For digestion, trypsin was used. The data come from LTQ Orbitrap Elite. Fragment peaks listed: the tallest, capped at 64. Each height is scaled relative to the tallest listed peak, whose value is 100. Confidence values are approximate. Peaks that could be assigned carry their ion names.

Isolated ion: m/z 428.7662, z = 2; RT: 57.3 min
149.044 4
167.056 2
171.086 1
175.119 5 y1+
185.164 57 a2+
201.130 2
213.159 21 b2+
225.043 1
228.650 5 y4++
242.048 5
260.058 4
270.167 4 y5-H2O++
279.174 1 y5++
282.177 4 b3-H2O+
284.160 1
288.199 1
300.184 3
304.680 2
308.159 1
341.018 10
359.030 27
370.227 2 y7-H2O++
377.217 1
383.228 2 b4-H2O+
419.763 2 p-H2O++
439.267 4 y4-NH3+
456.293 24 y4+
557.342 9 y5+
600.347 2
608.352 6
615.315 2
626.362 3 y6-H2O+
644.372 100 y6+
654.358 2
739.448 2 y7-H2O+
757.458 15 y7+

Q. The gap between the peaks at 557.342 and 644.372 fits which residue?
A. The gap is 87.030, which matches serine (S), residue mass 87.032.

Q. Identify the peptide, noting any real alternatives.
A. VLSTPALR
Match confidence: high, 99%
Could also be: none close

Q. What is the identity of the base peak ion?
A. m/z 644.372 is due to y6+, that is, the last 6 residues (STPALR), charge 1+.

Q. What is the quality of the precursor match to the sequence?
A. theoretical_mz=428.7662; error=+0.1 ppm.

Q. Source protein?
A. Aspartate aminotransferase (HPBE_LOCUS6469, A0A183FI07), residues 302 to 309.

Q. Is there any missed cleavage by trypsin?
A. Zero.